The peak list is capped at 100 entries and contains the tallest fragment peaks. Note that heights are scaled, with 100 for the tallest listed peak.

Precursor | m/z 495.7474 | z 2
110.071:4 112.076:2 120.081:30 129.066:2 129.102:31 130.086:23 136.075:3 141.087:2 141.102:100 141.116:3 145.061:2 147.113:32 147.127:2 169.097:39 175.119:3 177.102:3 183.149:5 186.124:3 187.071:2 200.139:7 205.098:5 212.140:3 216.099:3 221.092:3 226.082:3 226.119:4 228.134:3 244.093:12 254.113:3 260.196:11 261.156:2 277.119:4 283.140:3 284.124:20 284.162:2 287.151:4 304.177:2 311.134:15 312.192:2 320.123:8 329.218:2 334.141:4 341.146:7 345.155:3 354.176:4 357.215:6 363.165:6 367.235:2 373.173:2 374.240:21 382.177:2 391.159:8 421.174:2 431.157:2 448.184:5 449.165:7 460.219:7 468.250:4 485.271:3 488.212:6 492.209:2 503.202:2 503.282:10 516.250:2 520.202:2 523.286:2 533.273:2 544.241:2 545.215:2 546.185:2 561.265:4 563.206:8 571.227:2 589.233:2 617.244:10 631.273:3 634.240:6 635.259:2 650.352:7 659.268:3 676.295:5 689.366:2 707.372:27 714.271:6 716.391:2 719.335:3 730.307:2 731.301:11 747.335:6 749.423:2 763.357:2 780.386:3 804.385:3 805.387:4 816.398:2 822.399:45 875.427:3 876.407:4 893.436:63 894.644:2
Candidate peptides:
  PADGFENIK | 99%
Chemical formula: C44H67N11O15
Monoisotopic mass: 989.4818 Da
Precursor mass error: -1.6 ppm
Cleavages seen: 8 of 8
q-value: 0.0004
Protein: Prolyl 4-hydroxylase alpha subunit Fe(2+) 2OG dioxygenase domain-containing protein (Rmet_2547, Q1LKA2)
Protein positions: 11-19
Species: Cupriavidus metallidurans
Observed mass: 989.480 Da
Fragment annotation: 141.102 [a2]; 893.436 [y8]; 822.399 [y7]; 169.097 [b2]; 147.113 [y1]; 129.102 [y1-H2O]; 120.081 [imm(F)]; 707.372 [y6]; 130.086 [y1-NH3]; 374.240 [y3]; 284.124 [b3]; 244.093 [internal EN]; 731.301 [b7]; 260.196 [y2]; 503.282 [y4]; 320.123 [internal DGF]; 391.159 [internal FEN]; 200.139 [internal NI-CO]; 341.146 [b4]; 449.165 [internal DGFE]; 460.219 [a5]; 650.352 [y5]; 488.212 [b5]; 357.215 [y3-NH3]; 714.271 [b7-NH3]; 448.184 [internal GFEN]; 205.098 [internal GF]; 334.141 [internal GFE]; 277.119 [internal FE]; 876.407 [y8-NH3]; 485.271 [y4-H2O]; 226.082 [internal EN-H2O]; 216.099 [internal EN-CO]; 228.134 [internal NI]; 804.385 [y7-H2O]; 177.102 [internal GF-CO]; 875.427 [y8-H2O]; 689.366 [y6-H2O]; 187.071 [internal AD]

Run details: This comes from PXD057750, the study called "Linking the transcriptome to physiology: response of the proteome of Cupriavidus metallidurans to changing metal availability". The sample under study is from Cupriavidus metallidurans CH34. Conditions of this sample: medium: Tris-buffered mineral salt medium with sodium gluconate. Protease for the digest: trypsin. Peptides were fragmented with HCD and the spectra were recorded on Orbitrap Exploris 480.